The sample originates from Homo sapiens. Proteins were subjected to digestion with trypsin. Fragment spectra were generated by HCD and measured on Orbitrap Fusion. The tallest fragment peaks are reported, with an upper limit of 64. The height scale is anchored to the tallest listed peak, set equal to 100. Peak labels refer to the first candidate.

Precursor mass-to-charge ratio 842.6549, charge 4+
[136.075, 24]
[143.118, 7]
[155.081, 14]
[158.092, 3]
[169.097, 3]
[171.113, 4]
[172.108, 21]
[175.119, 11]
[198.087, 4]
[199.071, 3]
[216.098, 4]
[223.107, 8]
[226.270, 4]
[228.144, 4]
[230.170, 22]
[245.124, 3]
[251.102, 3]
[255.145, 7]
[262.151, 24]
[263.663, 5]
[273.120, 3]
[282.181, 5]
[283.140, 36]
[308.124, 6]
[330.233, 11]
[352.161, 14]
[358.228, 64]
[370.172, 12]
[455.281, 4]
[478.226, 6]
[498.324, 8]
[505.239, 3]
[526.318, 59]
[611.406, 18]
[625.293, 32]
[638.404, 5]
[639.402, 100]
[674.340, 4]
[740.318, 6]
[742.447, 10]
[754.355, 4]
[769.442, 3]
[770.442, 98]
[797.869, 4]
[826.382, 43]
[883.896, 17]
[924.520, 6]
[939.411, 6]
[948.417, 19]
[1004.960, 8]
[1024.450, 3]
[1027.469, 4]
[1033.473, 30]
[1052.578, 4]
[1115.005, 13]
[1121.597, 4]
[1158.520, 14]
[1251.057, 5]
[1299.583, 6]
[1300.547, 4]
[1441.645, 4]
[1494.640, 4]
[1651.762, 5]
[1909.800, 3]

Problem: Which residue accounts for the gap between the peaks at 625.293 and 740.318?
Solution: A difference of 115.025 is observed; it matches aspartate (D), residue mass 115.027.

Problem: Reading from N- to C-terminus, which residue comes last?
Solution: Arginine (R)

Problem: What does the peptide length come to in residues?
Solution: 26 amino acid residues.

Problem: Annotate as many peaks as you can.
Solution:
| m/z | ion |
|---|---|
| 136.075 | Y immonium |
| 143.118 | int(GL-CO) |
| 155.081 | int(PG) |
| 158.092 | y1-NH3 |
| 169.097 | int(PA) |
| 171.113 | int(GL) |
| 175.119 | y1 |
| 198.087 | int(QS-H2O) |
| 216.098 | int(QS) |
| 223.107 | int(SY-CO) |
| 230.170 | tag ion |
| 245.124 | y2-NH3 |
| 251.102 | int(SY) |
| 262.151 | y2 |
| 273.120 | int(GQS) |
| 282.181 | int(PAI) |
| 283.140 | int(PGQ) |
| 308.124 | int(SYG) |
| 330.233 | a1 |
| 358.228 | b1 |
| 370.172 | int(PGQS) |
| 455.281 | b2 |
| 478.226 | y4 |
| 498.324 | a3 |
| 526.318 | b3 |
| 611.406 | a4 |
| 625.293 | y5 |
| 639.402 | b4 |
| 674.340 | y9++ |
| 740.318 | y6 |
| 742.447 | a5 |
| 754.355 | y10++ |
| 770.442 | b5 |
| 797.869 | y11++ |
| 826.382 | y12++ |
| 883.896 | y13++ |
| 924.520 | b7 |
| 939.411 | y14-H2O++ |
| 948.417 | y14++ |
| 1004.960 | y15++ |
| 1033.473 | y16++ |
| 1052.578 | b8 |
| 1115.005 | y17++ |
| 1121.597 | b9-H2O |
| 1158.520 | y18++ |
| 1251.057 | y20++ |
| 1299.583 | y21++ |
| 1651.762 | y12 |

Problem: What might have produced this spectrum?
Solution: [TMT6plex]-QPAIMPGQSYGLEDGSC[Carbamidomethyl]SYK[TMT6plex]DFSESR
Confidence: near certain, 99%
Other possibilities: none